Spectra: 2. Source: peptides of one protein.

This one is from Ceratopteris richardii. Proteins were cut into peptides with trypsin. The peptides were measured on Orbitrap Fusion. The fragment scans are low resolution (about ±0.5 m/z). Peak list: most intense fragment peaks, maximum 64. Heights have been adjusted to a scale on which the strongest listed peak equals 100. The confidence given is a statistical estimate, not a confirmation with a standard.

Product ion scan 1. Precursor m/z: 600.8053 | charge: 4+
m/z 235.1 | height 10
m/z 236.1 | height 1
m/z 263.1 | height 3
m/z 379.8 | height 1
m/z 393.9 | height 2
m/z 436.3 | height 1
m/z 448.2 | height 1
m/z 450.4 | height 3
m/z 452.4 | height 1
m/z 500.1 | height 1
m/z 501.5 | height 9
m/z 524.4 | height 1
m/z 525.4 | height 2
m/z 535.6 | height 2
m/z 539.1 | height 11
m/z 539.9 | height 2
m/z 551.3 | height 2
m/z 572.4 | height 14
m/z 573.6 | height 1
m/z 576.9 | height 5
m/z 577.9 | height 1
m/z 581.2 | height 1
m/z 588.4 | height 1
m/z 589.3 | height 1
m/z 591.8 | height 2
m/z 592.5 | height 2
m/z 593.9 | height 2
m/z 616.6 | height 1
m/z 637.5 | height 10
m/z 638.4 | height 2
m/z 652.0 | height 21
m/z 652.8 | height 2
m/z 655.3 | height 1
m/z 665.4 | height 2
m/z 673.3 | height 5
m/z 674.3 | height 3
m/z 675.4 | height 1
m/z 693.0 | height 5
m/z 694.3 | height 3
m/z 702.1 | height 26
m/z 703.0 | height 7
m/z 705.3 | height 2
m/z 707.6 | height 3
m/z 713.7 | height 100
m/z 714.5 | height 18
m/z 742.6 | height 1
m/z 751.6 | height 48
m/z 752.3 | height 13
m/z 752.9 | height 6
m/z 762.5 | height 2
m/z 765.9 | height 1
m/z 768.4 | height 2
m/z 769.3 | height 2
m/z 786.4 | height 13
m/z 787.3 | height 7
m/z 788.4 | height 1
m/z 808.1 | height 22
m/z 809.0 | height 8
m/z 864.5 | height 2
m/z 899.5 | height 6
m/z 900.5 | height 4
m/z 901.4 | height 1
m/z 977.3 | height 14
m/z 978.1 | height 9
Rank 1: DFGKPGALLVESHHDNEFFLK [99%]
Explained peaks:
m/z 235.1 | height 10 | ann a2
m/z 236.1 | height 1 | ann none
m/z 263.1 | height 3 | ann b2
m/z 379.8 | height 1 | ann none
m/z 393.9 | height 2 | ann b8(2+)
m/z 436.3 | height 1 | ann none
m/z 448.2 | height 1 | ann none
m/z 450.4 | height 3 | ann b9(2+)
m/z 452.4 | height 1 | ann none
m/z 500.1 | height 1 | ann none
m/z 501.5 | height 9 | ann y12(3+)
m/z 524.4 | height 1 | ann none
m/z 525.4 | height 2 | ann none
m/z 535.6 | height 2 | ann none
m/z 539.1 | height 11 | ann y13(3+)
m/z 539.9 | height 2 | ann none
m/z 551.3 | height 2 | ann none
m/z 572.4 | height 14 | ann none
m/z 573.6 | height 1 | ann none
m/z 576.9 | height 5 | ann none
m/z 577.9 | height 1 | ann none
m/z 581.2 | height 1 | ann none
m/z 588.4 | height 1 | ann none
m/z 589.3 | height 1 | ann none
m/z 591.8 | height 2 | ann none
m/z 592.5 | height 2 | ann none
m/z 593.9 | height 2 | ann y9(2+)
m/z 616.6 | height 1 | ann none
m/z 637.5 | height 10 | ann y10(2+)
m/z 638.4 | height 2 | ann none
m/z 652.0 | height 21 | ann y17(3+)
m/z 652.8 | height 2 | ann none
m/z 655.3 | height 1 | ann none
m/z 665.4 | height 2 | ann none
m/z 673.3 | height 5 | ann b7
m/z 674.3 | height 3 | ann b7+i
m/z 675.4 | height 1 | ann none
m/z 693.0 | height 5 | ann y11-H2O(2+)
m/z 694.3 | height 3 | ann none
m/z 702.1 | height 26 | ann y11(2+)
m/z 703.0 | height 7 | ann none
m/z 705.3 | height 2 | ann none
m/z 707.6 | height 3 | ann none
m/z 713.7 | height 100 | ann y19(3+)
m/z 714.5 | height 18 | ann none
m/z 742.6 | height 1 | ann none
m/z 751.6 | height 48 | ann y12(2+)
m/z 752.3 | height 13 | ann none
m/z 752.9 | height 6 | ann none
m/z 762.5 | height 2 | ann none
m/z 765.9 | height 1 | ann none
m/z 768.4 | height 2 | ann b8-H2O
m/z 769.3 | height 2 | ann none
m/z 786.4 | height 13 | ann b8
m/z 787.3 | height 7 | ann b8+i
m/z 788.4 | height 1 | ann none
m/z 808.1 | height 22 | ann y13(2+)
m/z 809.0 | height 8 | ann none
m/z 864.5 | height 2 | ann none
m/z 899.5 | height 6 | ann b9
m/z 900.5 | height 4 | ann b9+i
m/z 901.4 | height 1 | ann none
m/z 977.3 | height 14 | ann y17(2+)
m/z 978.1 | height 9 | ann none

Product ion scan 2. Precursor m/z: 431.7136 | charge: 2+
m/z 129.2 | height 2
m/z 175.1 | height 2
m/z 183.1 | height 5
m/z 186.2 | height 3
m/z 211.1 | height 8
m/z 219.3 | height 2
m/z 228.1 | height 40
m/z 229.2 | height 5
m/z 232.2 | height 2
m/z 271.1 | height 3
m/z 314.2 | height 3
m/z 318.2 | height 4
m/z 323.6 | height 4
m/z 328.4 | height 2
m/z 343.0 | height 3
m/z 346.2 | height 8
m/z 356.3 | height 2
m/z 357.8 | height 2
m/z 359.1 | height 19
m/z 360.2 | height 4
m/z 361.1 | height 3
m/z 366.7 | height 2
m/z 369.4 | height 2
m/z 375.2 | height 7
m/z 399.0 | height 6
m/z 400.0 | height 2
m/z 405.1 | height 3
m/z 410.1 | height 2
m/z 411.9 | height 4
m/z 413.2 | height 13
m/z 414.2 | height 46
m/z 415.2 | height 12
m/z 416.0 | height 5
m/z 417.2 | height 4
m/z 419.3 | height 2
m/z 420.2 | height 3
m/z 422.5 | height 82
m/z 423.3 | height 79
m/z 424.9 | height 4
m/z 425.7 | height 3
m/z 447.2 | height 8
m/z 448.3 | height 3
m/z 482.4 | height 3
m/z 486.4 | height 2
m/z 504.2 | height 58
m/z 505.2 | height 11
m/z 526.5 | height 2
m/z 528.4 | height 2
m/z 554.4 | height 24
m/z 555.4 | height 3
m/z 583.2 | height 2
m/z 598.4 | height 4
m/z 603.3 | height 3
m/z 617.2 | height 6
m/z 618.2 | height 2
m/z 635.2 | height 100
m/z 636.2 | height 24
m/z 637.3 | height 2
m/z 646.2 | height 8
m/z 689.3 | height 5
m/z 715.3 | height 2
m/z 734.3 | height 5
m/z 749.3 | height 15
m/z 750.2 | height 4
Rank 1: INMGTNGR [99%]
Explained peaks:
m/z 129.2 | height 2 | ann none
m/z 175.1 | height 2 | ann y1
m/z 183.1 | height 5 | ann none
m/z 186.2 | height 3 | ann none
m/z 211.1 | height 8 | ann b2-NH3
m/z 219.3 | height 2 | ann none
m/z 228.1 | height 40 | ann b2
m/z 229.2 | height 5 | ann none
m/z 232.2 | height 2 | ann y2
m/z 271.1 | height 3 | ann none
m/z 314.2 | height 3 | ann none
m/z 318.2 | height 4 | ann none
m/z 323.6 | height 4 | ann none
m/z 328.4 | height 2 | ann none
m/z 343.0 | height 3 | ann none
m/z 346.2 | height 8 | ann y3
m/z 356.3 | height 2 | ann none
m/z 357.8 | height 2 | ann none
m/z 359.1 | height 19 | ann b3
m/z 360.2 | height 4 | ann b3+i
m/z 361.1 | height 3 | ann none
m/z 366.7 | height 2 | ann none
m/z 369.4 | height 2 | ann none
m/z 375.2 | height 7 | ann none
m/z 399.0 | height 6 | ann none
m/z 400.0 | height 2 | ann none
m/z 405.1 | height 3 | ann none
m/z 410.1 | height 2 | ann none
m/z 411.9 | height 4 | ann none
m/z 413.2 | height 13 | ann none
m/z 414.2 | height 46 | ann none
m/z 415.2 | height 12 | ann none
m/z 416.0 | height 5 | ann none
m/z 417.2 | height 4 | ann none
m/z 419.3 | height 2 | ann none
m/z 420.2 | height 3 | ann none
m/z 422.5 | height 82 | ann p-H2O(2+)
m/z 423.3 | height 79 | ann none
m/z 424.9 | height 4 | ann none
m/z 425.7 | height 3 | ann none
m/z 447.2 | height 8 | ann y4
m/z 448.3 | height 3 | ann y4+i
m/z 482.4 | height 3 | ann none
m/z 486.4 | height 2 | ann none
m/z 504.2 | height 58 | ann y5
m/z 505.2 | height 11 | ann y5+i
m/z 526.5 | height 2 | ann none
m/z 528.4 | height 2 | ann none
m/z 554.4 | height 24 | ann none
m/z 555.4 | height 3 | ann none
m/z 583.2 | height 2 | ann none
m/z 598.4 | height 4 | ann none
m/z 603.3 | height 3 | ann a6
m/z 617.2 | height 6 | ann y6-H2O
m/z 618.2 | height 2 | ann none
m/z 635.2 | height 100 | ann y6
m/z 636.2 | height 24 | ann y6+i
m/z 637.3 | height 2 | ann none
m/z 646.2 | height 8 | ann none
m/z 689.3 | height 5 | ann none
m/z 715.3 | height 2 | ann none
m/z 734.3 | height 5 | ann none
m/z 749.3 | height 15 | ann y7
m/z 750.2 | height 4 | ann y7+i

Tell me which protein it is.
Lipoxygenase (KP509_38G012900, A0A8T2Q1X5).

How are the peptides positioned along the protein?
DFGKPGALLVESHHDNEFFLK (158-178), INMGTNGR (478-485).

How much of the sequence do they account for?
The peptides cover 29 of the 905 residues, i.e. 3%.